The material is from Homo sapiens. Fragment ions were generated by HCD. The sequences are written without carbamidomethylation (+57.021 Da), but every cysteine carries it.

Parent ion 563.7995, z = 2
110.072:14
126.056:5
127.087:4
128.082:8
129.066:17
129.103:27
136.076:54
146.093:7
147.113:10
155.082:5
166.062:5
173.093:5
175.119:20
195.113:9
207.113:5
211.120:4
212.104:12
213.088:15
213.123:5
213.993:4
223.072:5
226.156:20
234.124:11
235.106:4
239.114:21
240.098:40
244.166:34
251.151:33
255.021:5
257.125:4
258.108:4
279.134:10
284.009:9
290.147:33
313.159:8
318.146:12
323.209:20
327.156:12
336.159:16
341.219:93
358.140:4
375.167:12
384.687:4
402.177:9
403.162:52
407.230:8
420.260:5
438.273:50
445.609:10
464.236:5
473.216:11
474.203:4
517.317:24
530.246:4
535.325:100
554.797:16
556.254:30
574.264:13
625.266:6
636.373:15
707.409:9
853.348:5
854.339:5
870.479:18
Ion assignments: y1-H2O at 129.103, immonium Y at 136.076, y1 at 147.113, int(AT-H2O) at 155.082, int(AT) at 173.093, int(PP) at 195.113, int(YA-CO) at 207.113, y2-H2O at 226.156, int(YA) at 235.106, b2-H2O at 239.114, b2-NH3 at 240.098, y2 at 244.166, b2 at 257.125, int(YAT-H2O) at 318.146, y3-H2O at 323.209, int(YAT) at 336.159, y3 at 341.219, b3-H2O at 402.177, b3-NH3 at 403.162, y4-H2O at 420.260, y4 at 438.273, b4-H2O at 473.216, b4-NH3 at 474.203, y5 at 535.325, precursor-H2O²⁺ at 554.797, b5-H2O at 574.264, y6 at 636.373, y7 at 707.409, y8 at 870.479
Assignment: QQYATPPPPK
Est. probability: 0.99
Molecular formula: C52H79N13O15; Theoretical neutral mass: 1125.5819 Da; Error: +2.3 ppm; Intensity explained: 65%; From protein: RING1 and YY1-binding protein (RYBP, Q8N488); Position in protein: 68-77; Protein's organism: Homo sapiens; Observed mass: 1125.584 Da